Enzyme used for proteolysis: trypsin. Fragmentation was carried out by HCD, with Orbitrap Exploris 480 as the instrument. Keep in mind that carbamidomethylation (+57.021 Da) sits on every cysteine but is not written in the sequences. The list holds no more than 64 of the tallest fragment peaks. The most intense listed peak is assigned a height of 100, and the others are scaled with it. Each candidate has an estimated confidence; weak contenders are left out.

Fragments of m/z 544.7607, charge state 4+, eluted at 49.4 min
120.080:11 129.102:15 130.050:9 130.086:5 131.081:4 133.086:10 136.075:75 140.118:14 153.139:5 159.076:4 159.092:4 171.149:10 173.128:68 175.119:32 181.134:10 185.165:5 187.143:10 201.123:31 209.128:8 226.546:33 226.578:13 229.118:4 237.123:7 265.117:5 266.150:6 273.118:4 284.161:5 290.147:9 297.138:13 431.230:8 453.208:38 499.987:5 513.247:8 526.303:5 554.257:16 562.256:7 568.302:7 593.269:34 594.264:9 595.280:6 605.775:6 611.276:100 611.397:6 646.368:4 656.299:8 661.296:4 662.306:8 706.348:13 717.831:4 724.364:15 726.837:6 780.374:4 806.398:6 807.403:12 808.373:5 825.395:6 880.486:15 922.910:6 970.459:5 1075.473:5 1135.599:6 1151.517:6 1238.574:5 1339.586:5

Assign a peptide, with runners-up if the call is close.
ISLDDTKHDYYTIGTYDR
How sure: 99%

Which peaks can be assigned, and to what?
611.276 [y5], 136.075 [immonium Y], 173.128 [a2], 453.208 [y3], 593.269 [y5-H2O], 175.119 [y1], 201.123 [b2], 554.257 [y4], 724.364 [y6], 706.348 [y6-H2O], 297.138 [y5-H2O++], 807.403 [y7-H2O], 290.147 [y2], 513.247 [b9++], 237.123 [int YT-CO], 1151.517 [y9], 922.910 [y15-H2O++], 726.837 [b12++], 825.395 [y7], 265.117 [int YT], 808.373 [y7-NH3], 970.459 [y8-H2O], 717.831 [b12-H2O++], 273.118 [y2-NH3], 131.081 [int GT-CO], 159.076 [int GT], 229.118 [int LD]

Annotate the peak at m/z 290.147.
The ion y2 accounts for m/z 290.147: the last 2 residues (DR), charge 1+.

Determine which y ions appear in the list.
y1, y2, y3, y4, y5, y6, y7 and y9.